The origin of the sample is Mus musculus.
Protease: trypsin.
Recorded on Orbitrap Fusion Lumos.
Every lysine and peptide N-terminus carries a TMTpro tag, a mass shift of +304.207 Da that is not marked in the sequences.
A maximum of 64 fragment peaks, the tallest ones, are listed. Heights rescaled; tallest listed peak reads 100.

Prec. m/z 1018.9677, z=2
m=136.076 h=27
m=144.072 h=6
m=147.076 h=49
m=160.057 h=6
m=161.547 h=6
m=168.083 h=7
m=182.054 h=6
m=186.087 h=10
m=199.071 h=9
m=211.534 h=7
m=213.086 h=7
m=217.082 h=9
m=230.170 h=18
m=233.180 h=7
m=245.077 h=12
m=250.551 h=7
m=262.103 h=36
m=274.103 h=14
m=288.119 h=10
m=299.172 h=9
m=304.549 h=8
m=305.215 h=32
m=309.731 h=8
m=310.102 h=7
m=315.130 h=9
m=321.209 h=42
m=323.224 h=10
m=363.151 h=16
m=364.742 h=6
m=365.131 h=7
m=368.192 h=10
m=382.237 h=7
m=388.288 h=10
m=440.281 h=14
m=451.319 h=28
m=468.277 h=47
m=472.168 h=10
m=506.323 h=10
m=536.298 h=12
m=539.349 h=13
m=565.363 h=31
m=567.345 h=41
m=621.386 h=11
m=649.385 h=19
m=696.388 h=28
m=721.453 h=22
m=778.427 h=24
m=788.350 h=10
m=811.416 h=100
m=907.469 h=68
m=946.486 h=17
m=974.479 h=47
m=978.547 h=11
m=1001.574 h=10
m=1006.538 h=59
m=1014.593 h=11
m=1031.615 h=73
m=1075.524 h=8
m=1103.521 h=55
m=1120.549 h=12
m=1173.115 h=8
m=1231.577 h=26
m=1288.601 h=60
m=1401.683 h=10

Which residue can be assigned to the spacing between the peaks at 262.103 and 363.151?
A gap of 101.048 fits threonine (T), residue mass 101.048.

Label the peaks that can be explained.
* 147.076 = y1 +Q
* 262.103 = y2 +D
* 363.151 = y3 +T
* 468.277 = b1 +Y
* 567.345 = b2 +V
* 696.388 = b3 +E
* 811.416 = b4 +D
* 974.479 = b5 +Y
* 1103.521 = b6 +E
* 1231.577 = b7 +Q
* 1288.601 = b8 +G
* 1401.683 = b9 +L
* 245.077 = y2-NH3
* 440.281 = a1
* 539.349 = a2
* 946.486 = a5
* 1075.524 = a6
* 186.087 = int QG
* 199.071 = int TD-H2O
* 217.082 = int TD
* 274.103 = int SGE
* 288.119 = int GET
* 299.172 = int QGL
* 315.130 = int EQG
* 136.076 = imm. Y
* 305.215 = cleaved tag

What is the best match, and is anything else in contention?
YVEDYEQGLSGETDQ [99%]

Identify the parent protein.
P2X purinoceptor (P2rx4, Q9Z257), residues 374 to 388.

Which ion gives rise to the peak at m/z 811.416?
It is b4 at m/z 811.416: the first 4 residues (YVED), charge 1+.